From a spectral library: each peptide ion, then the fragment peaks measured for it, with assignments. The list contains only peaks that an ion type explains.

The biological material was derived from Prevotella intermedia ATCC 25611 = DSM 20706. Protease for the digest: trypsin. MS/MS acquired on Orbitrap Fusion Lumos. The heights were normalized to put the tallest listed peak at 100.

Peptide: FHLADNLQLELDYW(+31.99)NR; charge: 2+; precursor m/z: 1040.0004
110.071; 16 H immonium / 136.075; 7 Y immonium /
175.118; 10 y1+ / 223.155; 6 int(HL-CO) /
228.134; 2 int(NL) / 242.149; 3 int(LQ) /
251.150; 10 int(HL) / 257.139; 18 a2+ /
272.135; 4 y2-NH3+ / 285.134; 100 b2+ /
289.162; 3 y2+ / 322.187; 2 int(HLA) /
380.208; 4 b3-H2O+ / 392.181; 3 int(LDY) /
398.218; 43 b3+ / 414.199; 3 int(LADN) /
437.214; 3 int(HLAD) / 469.255; 6 b4+ /
490.204; 25 y3-NH3+ / 507.231; 3 y3+ /
584.283; 6 b5+ / 653.265; 3 y4-NH3+ /
670.294; 39 y4+ / 681.299; 4 b6-NH3+ /
698.323; 8 b6+ / 783.414; 3 a7+ /
785.319; 8 y5+ / 811.408; 6 b7+ /
898.403; 13 y6+ / 939.468; 4 b8+ /
1010.427; 2 y7-NH3+ / 1027.445; 16 y7+ /
1052.544; 3 b9+ / 1140.530; 17 y8+ /
1250.577; 3 y9-H2O+ / 1251.568; 8 y9-NH3+ /
1268.586; 16 y9+ / 1381.672; 10 y10+ /
1478.688; 3 y11-NH3+ / 1495.712; 17 y11+ /
1610.738; 13 y12+ / 1664.760; 4 y13-NH3+ /
1681.775; 25 y13+ / 1777.839; 3 y14-NH3+ /
1794.856; 23 y14+
Assignment confidence: highly likely, 90%

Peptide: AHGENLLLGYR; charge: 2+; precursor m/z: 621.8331
86.096; 6 L/I immonium / 110.071; 17 H immonium /
112.087; 2 R-NH3 immonium / 136.075; 6 Y immonium /
158.092; 4 y1-NH3+ / 175.119; 17 y1+ /
181.108; 22 a2+ / 193.097; 2 int(GY-CO) /
195.087; 4 int(HG) / 200.139; 3 int(NL-CO) /
209.103; 61 b2+ / 221.092; 2 int(GY) /
227.175; 2 int(LL) / 228.135; 2 int(NL) /
248.114; 2 b3-H2O+ / 266.125; 6 b3+ /
284.197; 2 int(LLG) / 306.120; 2 int(HGE-H2O) /
321.155; 3 y2-NH3+ / 324.130; 2 int(HGE) /
338.183; 2 y2+ / 367.172; 2 a4+ /
378.177; 5 y3-NH3+ / 395.168; 4 b4+ /
395.203; 12 y3+ / 414.197; 2 int(GENL) /
491.262; 3 y4-NH3+ / 508.288; 10 y4+ /
509.212; 2 b5+ / 577.309; 2 y10-H2O++ /
586.314; 38 y10++ / 612.831; 4 p-H2O++ /
613.325; 2 p-NH3++ / 734.456; 6 y6+ /
735.380; 2 b7+ / 831.468; 2 y7-NH3+ /
848.497; 13 y7+ / 977.541; 12 y8+ /
1017.539; 4 y9-NH3+ / 1034.561; 100 y9+
Assignment confidence: almost certain, 99%

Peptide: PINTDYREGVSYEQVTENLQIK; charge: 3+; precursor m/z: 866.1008
129.102; 11 y1-H2O+ / 130.086; 6 y1-NH3+ /
136.075; 16 Y immonium / 147.113; 11 y1+ /
183.113; 4 int(VT-H2O) / 183.149; 100 a2+ /
200.139; 6 int(IN-CO) / 201.123; 3 int(VT) /
211.144; 29 b2+ / 214.155; 3 int(LQ-CO) /
216.098; 4 int(NT) / 223.108; 5 int(SY-CO) /
228.134; 7 int(IN) / 231.098; 5 int(TE) /
240.098; 3 int(EQ-H2O) / 242.150; 6 int(LQ) /
244.092; 3 int(EN) / 251.103; 4 int(SY) /
258.109; 5 int(EQ) / 260.197; 13 y2+ /
325.187; 14 b3+ / 339.166; 4 int(EQV-H2O) /
345.141; 11 int(TEN) / 356.193; 6 int(NLQ) /
357.177; 3 int(EQV) / 370.245; 8 y3-H2O+ /
371.229; 13 y3-NH3+ / 380.145; 3 int(TDY) /
388.255; 11 y3+ / 421.172; 3 int(YEQ) /
426.235; 3 b4+ / 458.225; 8 int(EQVT) /
501.340; 10 y4+ / 523.749; 3 b9++ /
541.262; 8 b5+ / 573.282; 3 b10++ /
607.794; 3 b11-H2O++ / 615.382; 13 y5+ /
616.799; 6 b11++ / 744.425; 10 y6+ /
762.852; 10 b13++ / 818.373; 3 b14-NH3++ /
826.880; 8 b14++ / 845.472; 41 y7+ /
860.427; 4 b7+ / 876.416; 3 b15++ /
944.541; 16 y8+ / 1028.520; 13 y17++ /
1046.487; 4 b9+ / 1055.572; 7 y9-NH3+ /
1072.598; 9 y9+ / 1086.032; 4 y18++ /
1117.558; 7 a10+ / 1128.542; 3 b10-NH3+ /
1136.554; 4 y19++ / 1145.557; 9 b10+ /
1184.579; 4 y20-H2O++ / 1185.070; 9 y20-NH3++ /
1193.578; 25 y20++ / 1201.641; 6 y10+ /
1214.580; 4 b11-H2O+ / 1232.590; 8 b11+ /
1241.613; 3 y21-NH3++ / 1250.121; 5 y21++ /
1250.622; 10 y21++ M+1 / 1367.661; 4 a12+ /
1395.654; 4 b12+ / 1451.738; 3 y12+ /
1496.695; 5 a13+ / 1524.691; 10 b13+
Assignment confidence: almost certain, 99%